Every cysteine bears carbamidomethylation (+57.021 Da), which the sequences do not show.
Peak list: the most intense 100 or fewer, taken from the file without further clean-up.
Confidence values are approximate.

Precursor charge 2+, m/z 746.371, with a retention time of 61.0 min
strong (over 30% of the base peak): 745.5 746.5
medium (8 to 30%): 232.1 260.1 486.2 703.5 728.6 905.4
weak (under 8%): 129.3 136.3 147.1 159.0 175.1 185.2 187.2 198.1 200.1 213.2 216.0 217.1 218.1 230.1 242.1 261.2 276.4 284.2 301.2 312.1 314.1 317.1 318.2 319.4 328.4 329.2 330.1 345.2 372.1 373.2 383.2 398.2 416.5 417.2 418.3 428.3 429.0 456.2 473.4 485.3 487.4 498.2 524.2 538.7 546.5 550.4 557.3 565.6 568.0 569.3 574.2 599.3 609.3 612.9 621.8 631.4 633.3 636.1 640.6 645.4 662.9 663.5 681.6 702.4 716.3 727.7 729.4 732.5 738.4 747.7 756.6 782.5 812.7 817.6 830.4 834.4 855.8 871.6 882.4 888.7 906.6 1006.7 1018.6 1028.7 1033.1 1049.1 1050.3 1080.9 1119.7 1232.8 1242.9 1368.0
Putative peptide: CVLTLAMETGPSGR, very strong
PTMs: only the fixed ones
Calculated monoisotopic mass: 1490.7221 Da
Intensity explained: 21%
Bond coverage: 10 of 13
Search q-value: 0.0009
Measured neutral mass: 1490.727 Da
Order not shown by the fragments: C1-V2, P11-G13
Fragment annotation:
mz,ion
175.1,y1
232.1,y2 or a2
242.1,b2-H2O
260.1,b2
301.2,y3-H2O
345.2,a3
373.2,b3
416.5,y4
473.4,y5
569.3,b5-H2O
574.2,y6
703.5,y7
834.4,y8
905.4,y9
1018.6,y10
1119.7,y11
1232.8,y12

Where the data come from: Derived from Methylorubrum extorquens PA1. Conditions of this sample: strain: PA1; material: bacterial cells. Enzyme used for proteolysis: trypsin. The fragmentation method was HCD, and the measurements were made on Orbitrap Fusion. MS2 resolution: low (0.5 m/z tolerance).